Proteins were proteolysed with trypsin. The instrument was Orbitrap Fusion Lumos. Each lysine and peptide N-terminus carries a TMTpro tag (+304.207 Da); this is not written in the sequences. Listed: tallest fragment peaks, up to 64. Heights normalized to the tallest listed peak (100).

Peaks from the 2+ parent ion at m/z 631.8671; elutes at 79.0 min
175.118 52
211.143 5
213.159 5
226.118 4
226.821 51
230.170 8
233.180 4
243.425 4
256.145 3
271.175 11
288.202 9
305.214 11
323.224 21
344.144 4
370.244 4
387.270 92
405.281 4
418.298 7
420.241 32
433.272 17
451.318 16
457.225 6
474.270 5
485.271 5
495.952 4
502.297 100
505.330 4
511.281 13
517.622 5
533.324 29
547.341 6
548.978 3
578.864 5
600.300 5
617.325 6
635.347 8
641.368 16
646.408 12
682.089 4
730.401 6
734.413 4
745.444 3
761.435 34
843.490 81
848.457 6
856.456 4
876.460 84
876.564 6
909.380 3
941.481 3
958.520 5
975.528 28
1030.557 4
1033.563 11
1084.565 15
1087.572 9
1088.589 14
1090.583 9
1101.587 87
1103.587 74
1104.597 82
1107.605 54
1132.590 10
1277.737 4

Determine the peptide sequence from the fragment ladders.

Precursor record: m/z 631.8671 | charge 2+ | neutral mass 1261.720 Da.

Here is the y series, read from the C-terminus and starting from water plus a proton (19.018):
y1 175.118: +156.100 = R
y2 288.202: +113.084 = L/I
y3 387.270: +99.068 = V
y4 502.297: +115.027 = D
y5 617.325: +115.028 = D
y6 730.401: +113.076 = L/I
y7 843.490: +113.089 = L/I
Last y ion to whole peptide (MH+): 419.24 = D with the terminal +304.21

From the N-terminus, the b series, with one proton (1.007) as its origin:
b1 420.241: +419.234 = D with the terminal +304.21
b2 533.324: +113.083 = L/I
b3 646.408: +113.084 = L/I
b4 761.435: +115.027 = D
b5 876.460: +115.025 = D
b6 975.528: +99.068 = V
What remains between the final b ion and the whole peptide (MH+, less water)? 269.19 = a gap consistent with L/I + R

The match is the peptide DLLDDVIR. Its calculated mass is 1261.720 Da. Caveat: nothing in these steps tells L from I.

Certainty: 99%
Ion assignments:
502.297 → y(4)
387.270 → y(3)
876.460 → b(5)
843.490 → y(7)
175.118 → y(1)
761.435 → b(4)
420.241 → b(1)
533.324 → b(2)
975.528 → b(6)
646.408 → b(3)
271.175 → y(2)-NH3
305.214 → cleaved tag
288.202 → y(2)
617.325 → y(5)
457.225 → internal LLDD
730.401 → y(6)
485.271 → y(4)-NH3
600.300 → y(5)-NH3
213.159 → internal VI
344.144 → internal LDD
370.244 → y(3)-NH3
505.330 → a(2)